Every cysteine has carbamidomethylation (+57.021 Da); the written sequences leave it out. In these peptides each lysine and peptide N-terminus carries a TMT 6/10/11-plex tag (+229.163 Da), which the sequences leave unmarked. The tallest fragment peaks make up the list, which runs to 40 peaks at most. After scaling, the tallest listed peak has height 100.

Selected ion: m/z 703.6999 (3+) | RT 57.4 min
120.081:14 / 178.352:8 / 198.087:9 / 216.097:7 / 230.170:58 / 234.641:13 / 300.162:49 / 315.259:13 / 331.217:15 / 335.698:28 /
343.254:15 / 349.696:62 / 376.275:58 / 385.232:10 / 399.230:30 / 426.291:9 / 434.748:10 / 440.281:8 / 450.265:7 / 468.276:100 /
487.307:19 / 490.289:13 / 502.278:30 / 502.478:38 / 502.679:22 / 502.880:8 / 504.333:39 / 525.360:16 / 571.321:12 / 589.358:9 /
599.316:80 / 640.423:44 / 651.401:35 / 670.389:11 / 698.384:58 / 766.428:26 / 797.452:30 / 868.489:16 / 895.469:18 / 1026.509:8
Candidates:
- THMVVANTMEDFQK - 99%
Elemental formula: C86[13C]8H151N21[15N]2O27S2
Monoisotopic mass: 2108.0800 Da
Matched intensity: 75%
Backbone bonds with an ion: 12 of 13
Neutral mass: 2108.078 Da
Annotated peaks:
ion	m/z
b2	468.276
b3	599.316
b4++	349.696
tag ion	230.170
y1	376.275
b4	698.384
b3++	300.162
y2	504.333
y3	651.401
b5++	399.230
b5	797.452
y4	766.428
y2-NH3	487.307
y5	895.469
b6	868.489
b1	331.217
imm. F	120.081
b2++	234.641
a3	571.321
a4	670.389
b6++	434.748
NT-H2O internal	198.087
a2	440.281
y6	1026.509
NT internal	216.097
b2-H2O	450.265

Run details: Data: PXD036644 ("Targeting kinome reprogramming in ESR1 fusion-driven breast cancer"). Species listed for the study: Homo sapiens and Mus musculus. Recorded for this sample: material: patient-derived xenograft tumor; clinical group: ER-positive breast cancer; fraction: 04. Digest: trypsin. Fragmentation: HCD; instrument: LTQ Orbitrap.